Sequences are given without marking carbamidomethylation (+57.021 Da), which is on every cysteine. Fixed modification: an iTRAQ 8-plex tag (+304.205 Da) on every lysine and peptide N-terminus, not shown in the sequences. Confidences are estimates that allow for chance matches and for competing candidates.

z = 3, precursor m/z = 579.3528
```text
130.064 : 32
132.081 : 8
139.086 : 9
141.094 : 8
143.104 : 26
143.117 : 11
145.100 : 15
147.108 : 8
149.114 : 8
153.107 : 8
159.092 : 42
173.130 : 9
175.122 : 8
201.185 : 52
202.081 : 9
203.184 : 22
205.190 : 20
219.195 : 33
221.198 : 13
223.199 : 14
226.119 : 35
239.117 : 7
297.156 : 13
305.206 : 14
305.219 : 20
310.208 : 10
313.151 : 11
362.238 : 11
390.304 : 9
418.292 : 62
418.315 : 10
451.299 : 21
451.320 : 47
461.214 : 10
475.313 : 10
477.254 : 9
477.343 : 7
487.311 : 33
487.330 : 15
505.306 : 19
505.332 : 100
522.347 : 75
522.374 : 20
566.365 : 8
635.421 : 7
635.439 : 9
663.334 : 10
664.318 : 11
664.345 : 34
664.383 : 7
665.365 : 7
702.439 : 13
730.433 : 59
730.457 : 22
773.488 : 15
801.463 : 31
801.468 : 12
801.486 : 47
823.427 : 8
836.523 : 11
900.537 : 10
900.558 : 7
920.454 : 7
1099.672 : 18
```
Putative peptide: LSPQAVNSIAK
Match probability: 0.99
Molecular formula: C63[13C]14H134N20[15N]2O22 | Monoisotopic mass: 1735.0453 Da | Intensity explained: 39% | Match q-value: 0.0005 | From protein: EF-hand domain-containing protein (SRI, A0ABI7WBZ3) | Position in protein: 185-195 | Protein's organism: Felis catus | Neutral mass: 1735.037 Da | Order taken from the database: P3-Q4, N7-S8
Labelled peaks: 297.156 is int. PQA, 313.151 is int. SPQ, 390.304 is a_1, 418.292 is b_1, 451.320 is y_1, 477.343 is a_2, 487.311 is b_2-H2O, 505.332 is b_2, 522.347 is y_2, 635.439 is y_3, 730.433 is b_4, 801.486 is b_5, 836.523 is y_5, 900.537 is b_6

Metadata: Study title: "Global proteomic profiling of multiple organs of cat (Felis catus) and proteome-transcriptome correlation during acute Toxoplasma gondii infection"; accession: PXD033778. Sampled organism(s): Felis catus. Digestion of the proteins employed trypsin. The peptides were measured on TripleTOF 5600.